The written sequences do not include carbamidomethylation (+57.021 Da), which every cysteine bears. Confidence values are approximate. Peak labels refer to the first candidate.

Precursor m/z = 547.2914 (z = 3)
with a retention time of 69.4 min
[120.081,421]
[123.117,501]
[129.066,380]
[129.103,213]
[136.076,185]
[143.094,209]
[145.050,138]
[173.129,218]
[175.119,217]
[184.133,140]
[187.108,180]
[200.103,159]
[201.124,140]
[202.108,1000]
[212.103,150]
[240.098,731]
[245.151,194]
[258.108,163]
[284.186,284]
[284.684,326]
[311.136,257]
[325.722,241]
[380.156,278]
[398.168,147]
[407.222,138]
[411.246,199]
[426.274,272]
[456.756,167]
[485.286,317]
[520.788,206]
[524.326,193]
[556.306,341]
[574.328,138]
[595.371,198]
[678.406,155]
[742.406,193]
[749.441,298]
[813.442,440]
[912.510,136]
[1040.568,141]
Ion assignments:
- y1, 175.119
- y3, 411.246
- y4, 524.326
- y5, 595.371
- y6, 742.406
- y7, 813.442
- y7^2, 407.222
- y8, 912.510
- y8^2, 456.756
- y10, 1040.568
- y10^2, 520.788
- y11^2, 556.306
- b2, 258.108
- y6-CH4SO, 678.406
- y7-CH4SO, 749.441
- b2-H2O, 240.098
- b3-H2O, 311.136
- b4-H2O, 398.168
- int AGA, 200.103
Suggested sequence: EQASIAGAVAM(ox)ALHVR
Probability: 0.99
Also possible: n/a
Elemental formula: C69H118N22O22S
Theoretical neutral mass: 1638.8512 Da
Precursor mass error: +0.7 ppm
Explained intensity: 43%
Backbone bonds with an ion: 10 of 15
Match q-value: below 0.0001
Protein: fructose-bisphosphate aldolase (Esi_0138_0072, D7FJY2)
Organism: Ectocarpus siliculosus
Order taken from the database: E1-Q2, A3-I5, G7-A8, H14-V15

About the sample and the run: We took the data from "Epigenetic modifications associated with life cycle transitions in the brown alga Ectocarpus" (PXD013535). Sample: Ectocarpus siliculosus. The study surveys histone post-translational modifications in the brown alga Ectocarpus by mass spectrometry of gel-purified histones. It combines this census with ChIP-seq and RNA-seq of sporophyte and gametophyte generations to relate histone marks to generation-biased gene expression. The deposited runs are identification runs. Experimental condition: strain: Ec32; material: histones from isolated nuclei; extract: acid-extracted histones, SDS-PAGE gel band, protease digest. The enzyme used for digestion was trypsin. Instrument: Q Exactive HF-X (fragmentation by HCD).